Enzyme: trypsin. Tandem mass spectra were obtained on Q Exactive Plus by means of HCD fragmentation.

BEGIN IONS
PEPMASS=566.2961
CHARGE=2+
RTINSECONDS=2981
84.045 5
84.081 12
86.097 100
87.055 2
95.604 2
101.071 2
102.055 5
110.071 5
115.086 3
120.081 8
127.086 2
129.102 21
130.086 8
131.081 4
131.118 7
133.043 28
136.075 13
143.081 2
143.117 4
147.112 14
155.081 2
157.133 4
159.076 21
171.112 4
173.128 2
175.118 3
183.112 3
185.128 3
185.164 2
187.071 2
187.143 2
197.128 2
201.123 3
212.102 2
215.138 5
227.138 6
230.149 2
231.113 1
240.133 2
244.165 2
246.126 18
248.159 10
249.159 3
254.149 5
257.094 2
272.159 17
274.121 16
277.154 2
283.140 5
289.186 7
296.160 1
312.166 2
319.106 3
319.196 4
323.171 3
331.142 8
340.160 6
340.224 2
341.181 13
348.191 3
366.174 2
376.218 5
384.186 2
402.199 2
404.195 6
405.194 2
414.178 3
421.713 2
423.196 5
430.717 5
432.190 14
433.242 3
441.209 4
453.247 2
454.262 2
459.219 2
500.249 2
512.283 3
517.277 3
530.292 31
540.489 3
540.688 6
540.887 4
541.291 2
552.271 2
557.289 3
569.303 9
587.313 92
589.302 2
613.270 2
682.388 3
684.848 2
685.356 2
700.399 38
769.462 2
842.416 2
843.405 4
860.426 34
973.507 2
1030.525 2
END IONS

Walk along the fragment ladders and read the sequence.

Neutral precursor mass: 1130.578 Da, from m/z 566.2961 at charge 2+.

Reading from the C-terminal end, the y series starts at water plus a proton (19.018):
y1 147.112: +128.094 = K
y2 248.159: +101.047 = T
y3 319.196: +71.037 = A
y4 376.218: +57.022 = G
y5 433.242: +57.024 = G
y6 530.292: +97.050 = P
y7 587.313: +57.021 = G
y8 700.399: +113.086 = L/I
y9 860.426: +160.027 = C(+57.02)
y10 973.507: +113.081 = L/I
y11 1030.525: +57.018 = G
From the final y ion to the full peptide (MH+): 101.06 = T

Series: b; read from: N-terminus; start: a proton (1.007):
b2 159.076: +158.069 = a mass that would fit A + S, or G + T
b3 272.159: +113.083 = L/I
b4 432.190: +160.031 = C(+57.02)

So the match is TGLC(cam)IGPGGATK, and its mass works out to 1130.575 Da. Telling L from I takes more than these masses.

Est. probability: 99%
Peak identities:
84.081,K-NH3 immonium
86.097,L/I immonium
127.086,int GP-CO
129.102,y1-H2O
130.086,y1-NH3
131.081,a2
133.043,C(cam) immonium
143.117,int GL-CO
147.112,y1
155.081,int GP
159.076,b2
171.112,int GL
212.102,int GPG
230.149,y2-H2O
244.165,a3
246.126,int LC(cam)-CO
248.159,y2
254.149,b3-H2O
272.159,b3
274.121,int LC(cam)
283.140,int PGGA
319.196,y3
331.142,int GLC(cam)
376.218,y4
384.186,int PGGAT
404.195,a4
414.178,b4-H2O
421.713,y9-H2O++
430.717,y9++
432.190,b4
433.242,y5
512.283,y6-H2O
530.292,y6
557.289,prec-H2O++
569.303,y7-H2O
587.313,y7
682.388,y8-H2O
700.399,y8
842.416,y9-H2O
843.405,y9-NH3
860.426,y9
973.507,y10
1030.525,y11